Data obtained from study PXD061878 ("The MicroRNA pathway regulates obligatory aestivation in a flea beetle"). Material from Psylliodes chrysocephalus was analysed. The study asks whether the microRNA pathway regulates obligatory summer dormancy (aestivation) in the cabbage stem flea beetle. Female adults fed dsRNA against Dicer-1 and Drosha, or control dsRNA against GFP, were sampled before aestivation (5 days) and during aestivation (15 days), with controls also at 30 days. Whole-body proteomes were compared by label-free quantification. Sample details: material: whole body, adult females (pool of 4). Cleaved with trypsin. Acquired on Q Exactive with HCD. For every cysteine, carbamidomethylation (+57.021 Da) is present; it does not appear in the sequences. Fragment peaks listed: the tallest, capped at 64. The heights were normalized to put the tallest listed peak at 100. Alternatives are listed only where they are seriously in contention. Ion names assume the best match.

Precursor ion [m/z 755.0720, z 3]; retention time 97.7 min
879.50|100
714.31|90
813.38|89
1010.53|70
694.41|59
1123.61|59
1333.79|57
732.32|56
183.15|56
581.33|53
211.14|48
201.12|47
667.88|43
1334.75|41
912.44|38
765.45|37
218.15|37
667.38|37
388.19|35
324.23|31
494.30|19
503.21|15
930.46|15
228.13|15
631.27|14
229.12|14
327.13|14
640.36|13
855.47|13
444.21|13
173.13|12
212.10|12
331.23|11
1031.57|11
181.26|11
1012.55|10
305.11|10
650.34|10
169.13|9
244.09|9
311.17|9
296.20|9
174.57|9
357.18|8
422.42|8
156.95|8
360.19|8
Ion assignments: PI-CO internal (183.15); y2-NH3 (201.12); PI internal (211.14); y2 (218.15); LD internal (229.12); DQ internal (244.09); VVP internal (296.20); PIL internal (324.23); y3 (331.23); LDQ internal (357.18); a3 (360.19); b3 (388.19); DQTV internal (444.21); y4 (494.30); b4 (503.21); y5 (581.33); b5 (631.27); y12 2+ (667.38); y12 2+ isotope (667.88); y6 (694.41); b6-H2O (714.31); b6 (732.32); y7 (765.45); b7-H2O (813.38); y8 (879.50); b8-H2O (912.44); b8 (930.46); y9 (1010.53); y10 (1123.61)
First choice: [Gln->pyro-Glu]-QYLDQTVVPILMNALSYLAK (almost certain)
Molecular formula: C105H167N23O30S
Precursor mass error: -1.2 ppm
Explained intensity: 80%
Cleavages seen: 14 of 19
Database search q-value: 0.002
Protein match: Dpy-30-like protein (PSYICH_LOCUS4060, A0A9P0G918)
Taxon: Psylliodes chrysocephalus
Precursor neutral mass: 2262.194 Da
Order not fixed by the main ion series: Q1-L3, P9-I10, A19-K20